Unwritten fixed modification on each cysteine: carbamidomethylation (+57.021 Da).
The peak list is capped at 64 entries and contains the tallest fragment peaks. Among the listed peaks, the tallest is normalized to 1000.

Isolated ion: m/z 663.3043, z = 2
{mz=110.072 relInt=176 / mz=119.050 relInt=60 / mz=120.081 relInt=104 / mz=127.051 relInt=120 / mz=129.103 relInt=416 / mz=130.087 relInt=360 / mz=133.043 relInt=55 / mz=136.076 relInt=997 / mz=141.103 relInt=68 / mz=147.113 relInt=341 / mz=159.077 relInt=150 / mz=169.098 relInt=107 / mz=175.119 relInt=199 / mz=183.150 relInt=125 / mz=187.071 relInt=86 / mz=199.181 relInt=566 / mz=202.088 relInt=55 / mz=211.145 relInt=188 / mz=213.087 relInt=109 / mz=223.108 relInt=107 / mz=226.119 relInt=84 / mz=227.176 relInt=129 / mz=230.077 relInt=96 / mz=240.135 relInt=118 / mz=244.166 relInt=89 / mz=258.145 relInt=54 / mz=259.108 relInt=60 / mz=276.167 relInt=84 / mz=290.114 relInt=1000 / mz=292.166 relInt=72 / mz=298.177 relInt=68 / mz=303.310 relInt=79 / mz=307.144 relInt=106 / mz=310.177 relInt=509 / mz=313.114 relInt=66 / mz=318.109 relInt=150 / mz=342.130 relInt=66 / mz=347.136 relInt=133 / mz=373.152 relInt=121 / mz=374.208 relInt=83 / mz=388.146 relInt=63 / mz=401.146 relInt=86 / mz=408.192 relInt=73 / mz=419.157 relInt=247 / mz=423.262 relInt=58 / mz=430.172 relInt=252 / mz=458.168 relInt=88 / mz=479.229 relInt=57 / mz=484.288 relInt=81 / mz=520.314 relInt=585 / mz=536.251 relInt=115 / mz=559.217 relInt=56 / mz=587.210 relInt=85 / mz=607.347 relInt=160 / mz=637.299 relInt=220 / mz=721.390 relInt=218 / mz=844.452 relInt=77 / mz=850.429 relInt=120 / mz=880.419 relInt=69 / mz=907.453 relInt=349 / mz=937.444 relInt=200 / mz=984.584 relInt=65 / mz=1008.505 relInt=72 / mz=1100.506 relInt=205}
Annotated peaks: {"y1 +K": 147.113, "y2 +Y": 310.177, "y3 +L": 423.262, "y4 +P": 520.314, "y5 +S": 607.347, "y6 +N": 721.390, "y7 +E": 850.429, "y8 +G": 907.453, "y9 +T": 1008.505, "b3 +D(-h2o)GY": 318.109, "b4 +T": 419.157, "y1-H2O": 129.103, "y1-NH3": 130.087, "y2-H2O": 292.166, "b4-H2O": 401.146, "b5-H2O": 458.168, "b6-H2O": 587.210, "a2": 127.051, "a3": 290.114, "internal-TG": 159.077, "internal-PL-CO": 183.150, "internal-GE": 187.071, "internal-PL": 211.145, "internal-SPL": 298.177, "internal-PLY": 374.208, "internal-GENS": 388.146, "Imm-Y": 136.076}
Candidate sequences:
1. D(-h2o)GYTGENSPLYK (85%)
Intensity explained: 61%
Cleavages seen: 9 of 11
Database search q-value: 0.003
Observed mass: 1324.594 Da
Stretches of unproven order: D1-Y3

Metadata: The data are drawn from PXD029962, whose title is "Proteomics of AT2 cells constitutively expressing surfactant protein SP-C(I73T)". Sample species: Mus musculus. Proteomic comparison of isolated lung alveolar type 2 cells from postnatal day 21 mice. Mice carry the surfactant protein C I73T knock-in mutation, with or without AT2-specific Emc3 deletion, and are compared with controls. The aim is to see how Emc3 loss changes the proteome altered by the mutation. The sample: strain: C57BL/6J; material: isolated lung alveolar type 2 cells; genotype: wild type (WT/CreERT). Proteolysis: trypsin. Instrument used: Q Exactive HF. Fragmentation used: HCD.